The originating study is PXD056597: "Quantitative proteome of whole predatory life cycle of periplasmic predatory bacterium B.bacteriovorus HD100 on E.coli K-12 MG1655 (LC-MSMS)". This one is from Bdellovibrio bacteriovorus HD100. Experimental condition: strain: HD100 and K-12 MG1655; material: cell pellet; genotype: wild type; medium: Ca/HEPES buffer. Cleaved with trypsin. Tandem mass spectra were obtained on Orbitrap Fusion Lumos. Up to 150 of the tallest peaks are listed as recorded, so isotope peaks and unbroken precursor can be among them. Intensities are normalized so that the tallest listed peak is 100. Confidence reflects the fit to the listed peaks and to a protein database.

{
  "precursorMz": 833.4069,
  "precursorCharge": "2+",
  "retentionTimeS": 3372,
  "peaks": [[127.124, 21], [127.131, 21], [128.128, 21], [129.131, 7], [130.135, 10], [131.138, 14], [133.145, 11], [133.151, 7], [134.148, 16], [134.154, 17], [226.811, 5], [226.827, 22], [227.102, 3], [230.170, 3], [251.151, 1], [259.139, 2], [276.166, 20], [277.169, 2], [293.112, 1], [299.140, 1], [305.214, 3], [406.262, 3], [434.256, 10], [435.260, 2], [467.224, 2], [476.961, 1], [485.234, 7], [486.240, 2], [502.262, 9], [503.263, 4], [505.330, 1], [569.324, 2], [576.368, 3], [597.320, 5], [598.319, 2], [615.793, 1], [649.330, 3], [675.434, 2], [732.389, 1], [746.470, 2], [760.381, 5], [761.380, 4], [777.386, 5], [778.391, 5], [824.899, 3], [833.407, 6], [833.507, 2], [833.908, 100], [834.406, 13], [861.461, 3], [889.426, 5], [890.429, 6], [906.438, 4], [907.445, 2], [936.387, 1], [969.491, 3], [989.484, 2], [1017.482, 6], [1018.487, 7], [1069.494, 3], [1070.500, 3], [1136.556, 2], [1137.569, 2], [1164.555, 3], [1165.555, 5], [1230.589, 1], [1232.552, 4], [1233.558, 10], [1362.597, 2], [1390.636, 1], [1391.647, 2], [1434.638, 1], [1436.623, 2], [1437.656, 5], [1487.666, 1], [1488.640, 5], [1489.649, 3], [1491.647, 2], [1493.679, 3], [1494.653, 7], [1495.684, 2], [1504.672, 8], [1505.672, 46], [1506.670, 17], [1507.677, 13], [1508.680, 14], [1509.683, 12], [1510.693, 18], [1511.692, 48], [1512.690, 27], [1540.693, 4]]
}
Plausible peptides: {"[TMTpro]-EYYEQFPETR": "firm"}
Elemental formula: C70[13C]7H109N15[15N]2O24 | Theoretical neutral mass: 1664.8007 Da | Mass error: -0.9 ppm | Protein match: Uncharacterized protein (Bd0183, Q6MRA8) | Protein positions: 138-147 | Neutral mass: 1664.799 Da
Fragment matches: 276.166 = y2 +TR; 502.262 = y4 +PE; 649.330 = y5 +F; 777.386 = y6 +Q; 906.438 = y7 +E; 1069.494 = y8 +Y; 1232.552 = y9 +Y; 434.256 = b1 +[TMTpro]-E; 597.320 = b2 +Y; 760.381 = b3 +Y; 889.426 = b4 +E; 1017.482 = b5 +Q; 1164.555 = b6 +F; 1390.636 = b8 +PE; 259.139 = y2-NH3; 485.234 = y4-NH3; 406.262 = a1; 569.324 = a2; 732.389 = a3; 989.484 = a5; 1136.556 = a6; 824.899 = p-NH3++; 833.407 = p++; 305.214 = whole tag; 127.124 = reporter; 127.131 = reporter; 128.128 = reporter; 129.131 = reporter; 130.135 = reporter; 131.138 = reporter; 133.145 = reporter; 133.151 = reporter; 134.148 = reporter; 134.154 = reporter; 277.169 = y2 isotope; 435.260 = b1 isotope; 486.240 = y4-NH3 isotope; 503.263 = y4 isotope; 598.319 = b2 isotope; 761.380 = b3 isotope; 778.391 = y6 isotope; 907.445 = y7 isotope; 1018.487 = b5 isotope; 1070.500 = y8 isotope; 1137.569 = a6 isotope; 1391.647 = b8 isotope